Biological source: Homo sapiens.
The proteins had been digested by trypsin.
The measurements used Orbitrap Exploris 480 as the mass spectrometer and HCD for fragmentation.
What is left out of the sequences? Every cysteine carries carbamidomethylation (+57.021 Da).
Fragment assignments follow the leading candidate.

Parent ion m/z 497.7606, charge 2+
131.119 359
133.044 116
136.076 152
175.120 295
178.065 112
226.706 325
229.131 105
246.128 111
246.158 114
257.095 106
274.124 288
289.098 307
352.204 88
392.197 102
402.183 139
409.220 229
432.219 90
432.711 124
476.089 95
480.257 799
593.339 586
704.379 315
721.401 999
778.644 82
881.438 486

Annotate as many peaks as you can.
y1 175.120, y2 246.158, y3 409.220, y4 480.257, y5 593.339, y6 721.401, y7 881.438, b2 274.124, b3 402.183, y2-NH3 229.131, y3-NH3 392.197, y6-NH3 704.379, y7-NH3++ 432.711, a2 246.128, CQ internal 289.098, C(cam) immonium 133.044, Y immonium 136.076

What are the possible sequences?
- ICQIAYAR, probability 0.99

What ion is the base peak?
The signal at m/z 721.401 corresponds to y6, namely the last 6 residues (QIAYAR), charge 1+.